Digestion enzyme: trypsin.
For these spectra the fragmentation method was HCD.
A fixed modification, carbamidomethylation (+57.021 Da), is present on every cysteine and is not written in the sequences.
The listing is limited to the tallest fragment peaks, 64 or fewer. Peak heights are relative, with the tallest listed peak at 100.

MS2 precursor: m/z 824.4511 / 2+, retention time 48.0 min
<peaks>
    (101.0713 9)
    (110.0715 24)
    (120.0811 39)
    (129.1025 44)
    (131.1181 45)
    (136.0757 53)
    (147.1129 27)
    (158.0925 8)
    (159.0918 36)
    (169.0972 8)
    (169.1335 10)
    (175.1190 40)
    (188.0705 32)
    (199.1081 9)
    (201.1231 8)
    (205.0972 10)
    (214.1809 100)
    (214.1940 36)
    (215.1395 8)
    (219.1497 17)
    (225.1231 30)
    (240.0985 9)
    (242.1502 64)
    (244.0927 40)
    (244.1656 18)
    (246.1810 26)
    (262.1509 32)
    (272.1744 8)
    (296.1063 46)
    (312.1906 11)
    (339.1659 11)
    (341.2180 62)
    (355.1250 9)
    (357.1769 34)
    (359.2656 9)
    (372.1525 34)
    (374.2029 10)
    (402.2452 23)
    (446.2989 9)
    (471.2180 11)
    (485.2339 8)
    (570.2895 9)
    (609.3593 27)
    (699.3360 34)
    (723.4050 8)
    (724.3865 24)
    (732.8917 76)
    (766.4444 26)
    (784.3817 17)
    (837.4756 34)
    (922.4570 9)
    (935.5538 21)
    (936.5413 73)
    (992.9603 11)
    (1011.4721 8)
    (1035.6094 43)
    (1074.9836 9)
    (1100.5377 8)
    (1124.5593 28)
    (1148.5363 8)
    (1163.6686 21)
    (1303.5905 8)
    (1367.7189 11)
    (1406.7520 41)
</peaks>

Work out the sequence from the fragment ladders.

Precursor at m/z 824.4511 and 2+, hence neutral mass 1646.888 Da.

In the y series, reading runs from the C-terminus and begins at water plus a proton (19.018):
y1 147.1129: +128.0951 = K
y2 246.1810: +99.0681 = V
y3 359.2656: +113.0846 = L/I
y4 446.2989: +87.0333 = S
y5 609.3593: +163.0604 = Y
y6 724.3865: +115.0272 = tentatively D
y7 837.4756: +113.0891 = L/I
y8 936.5413: +99.0657 = V
y9 1035.6094: +99.0681 = V
y10 1163.6686: +128.0592 = Q
y12 1406.7520: +243.0834 = a gap consistent with D + Q, or E + N, or G + W
Remaining mass between the last y ion and MH+: 241.14 = a gap consistent with L/I + Q

Take a proton (1.007) as the start and read the b series from the N-terminus:
b2 242.1502: +241.1429 = a gap consistent with L/I + Q
b3 357.1769: +115.0267 = D
b4 485.2339: +128.0570 = Q

Reading, N- to C-terminus: [gap 241.1429]DQQVVL[gap 115.0272]YSLVK (unresolved stretches are given as masses). L = Leu or Ile.

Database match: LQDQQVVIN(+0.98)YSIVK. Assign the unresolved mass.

241.1429: LQ, 241.143 by calculation
115.0272: N(+0.98), 115.027 by calculation
Calculated mass 1646.888 Da; observed 1646.888 Da.

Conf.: 99%
Peak labels:
936.5413  y8
242.1502  b2
136.0757  imm(Y)
129.1025  y1-H2O
1035.6094  y9
1406.7520  y12
372.1525  int QDQ
837.4756  y7
357.1769  b3
225.1231  b2-NH3
609.3593  y5
147.1129  y1
246.1810  y2
724.3865  y6
1163.6686  y10
339.1659  b3-H2O
471.2180  int DQQV
446.2989  y4
359.2656  y3
101.0713  imm(Q)
485.2339  b4